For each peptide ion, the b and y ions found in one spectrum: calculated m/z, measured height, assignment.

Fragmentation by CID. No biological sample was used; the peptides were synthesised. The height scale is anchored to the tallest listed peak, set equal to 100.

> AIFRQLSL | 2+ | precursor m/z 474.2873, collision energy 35
185.1284, 18 [b2]
219.1339, 64 [y2]
332.2180, 9 [y3]
365.2239, 10 [b6^2]
382.2267, 10 [y6^2]
408.7400, 86 [b7^2]
438.7687, 7 [y7^2]
460.2766, 13 [y4]
488.2980, 8 [b4]
616.3777, 18 [y5]
729.4406, 100 [b6]
763.4461, 68 [y6]
816.4727, 43 [b7]

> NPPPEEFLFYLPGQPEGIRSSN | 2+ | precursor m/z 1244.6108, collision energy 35
633.3315, 3 [y6]
811.3621, 1 [b7]
859.4268, 16 [y8]
924.4462, 2 [b8]
1044.5068, 4 [y10]
1071.5145, 4 [b9]
1091.5520, 1 [b19^2]
1139.0630, 100 [y20^2]
1141.5596, 62 [y11]
1178.5841, 8 [b21^2]
1187.5894, 46 [y21^2]
1254.6437, 10 [y12]
1347.6620, 14 [b11]
1417.7070, 12 [y13]
1564.7754, 8 [y14]
1629.7948, 5 [b14]
1677.8595, 3 [y15]
1824.9279, 2 [y16]

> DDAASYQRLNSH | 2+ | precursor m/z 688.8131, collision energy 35
231.0612, 5 [b2]
243.1088, 8 [y2]
302.0983, 12 [b3]
357.1517, 6 [y3]
373.1354, 6 [b4]
459.2330, 5 [y7^2]
460.1674, 4 [b5]
470.2358, 6 [y4]
502.7491, 23 [y8^2]
538.2676, 20 [y9^2]
573.7861, 100 [y10^2]
611.2784, 6 [b11^2]
623.2308, 9 [b6]
626.3369, 17 [y5]
631.2996, 47 [y11^2]
751.2893, 1 [b7]
754.3954, 20 [y6]
907.3904, 15 [b8]
917.4588, 25 [y7]
1004.4908, 31 [y8]
1020.4745, 17 [b9]
1075.5280, 8 [y9]
1134.5175, 26 [b10]
1146.5651, 1 [y10]
1221.5494, 41 [b11]

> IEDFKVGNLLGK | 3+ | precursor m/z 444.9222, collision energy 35
147.1128, 7 [y1]
159.1128, 1 [y3^2]
204.1343, 20 [y2]
215.6548, 4 [y4^2]
243.1339, 54 [b2]
317.2183, 39 [y3]
358.1609, 27 [b3]
366.7000, 3 [b6^2]
395.2107, 5 [b7^2]
414.7687, 53 [y8^2]
430.3024, 41 [y4]
452.2322, 1 [b8^2]
488.3029, 100 [y9^2]
505.2293, 45 [b4]
508.7742, 16 [b9^2]
544.3453, 5 [y5]
545.8164, 89 [y10^2]
565.3162, 16 [b10^2]
593.8270, 3 [b11^2]
601.3668, 24 [y6]
610.3377, 64 [y11^2]
633.3243, 1 [b5]
700.4352, 1 [y7]
732.3926, 1 [b6]
828.5302, 3 [y8]
903.4570, 3 [b8]
1016.5411, 2 [b9]

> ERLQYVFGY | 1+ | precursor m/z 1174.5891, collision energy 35
386.1711, 2 [y3]
399.2350, 2 [b3]
527.2936, 6 [b4]
648.3028, 1 [y5]
690.3569, 5 [b5]
789.4254, 7 [b6]
936.4938, 9 [b7]
993.5153, 33 [b8]
1045.5465, 100 [y8]

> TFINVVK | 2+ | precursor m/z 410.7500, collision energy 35
147.1128, 2 [y1]
246.1812, 1 [y2]
249.1234, 31 [b2]
360.2262, 4 [y6^2]
362.2074, 2 [b3]
459.2926, 9 [y4]
572.3766, 100 [y5]
575.3188, 2 [b5]
674.3872, 2 [b6]
719.4450, 4 [y6]